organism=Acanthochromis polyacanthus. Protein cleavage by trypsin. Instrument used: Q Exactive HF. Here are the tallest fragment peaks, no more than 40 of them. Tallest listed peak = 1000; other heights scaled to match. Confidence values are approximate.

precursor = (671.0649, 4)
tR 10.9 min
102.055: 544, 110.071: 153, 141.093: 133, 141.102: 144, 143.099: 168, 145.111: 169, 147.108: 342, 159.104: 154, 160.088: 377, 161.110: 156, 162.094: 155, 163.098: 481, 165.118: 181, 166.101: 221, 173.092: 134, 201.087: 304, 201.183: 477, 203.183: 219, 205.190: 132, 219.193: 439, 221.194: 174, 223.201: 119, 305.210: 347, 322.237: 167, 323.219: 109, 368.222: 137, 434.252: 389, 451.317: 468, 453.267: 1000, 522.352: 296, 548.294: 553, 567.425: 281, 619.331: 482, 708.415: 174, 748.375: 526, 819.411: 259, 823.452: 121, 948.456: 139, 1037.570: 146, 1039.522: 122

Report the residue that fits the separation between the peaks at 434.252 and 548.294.
Subtraction gives 114.042, which matches the residue mass of asparagine (N) (114.043).

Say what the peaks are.
102.055,imm(E)
110.071,imm(H)
305.210,cleaved tag
434.252,b1
451.317,y1
522.352,y2
548.294,b2
619.331,b3
708.415,y4
748.375,b4
819.411,b5
823.452,y5
948.456,b6
1039.522,y7

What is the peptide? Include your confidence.
(itraq8)-ENAEAEANEENHSEN(deam)GEAK(itraq8) - 95%

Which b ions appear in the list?
b1, b2, b3, b4, b5 and b6.

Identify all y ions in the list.
y1, y2, y4, y5 and y7.

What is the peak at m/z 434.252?
m/z 434.252 is b1: the first residue (E), charge 1+.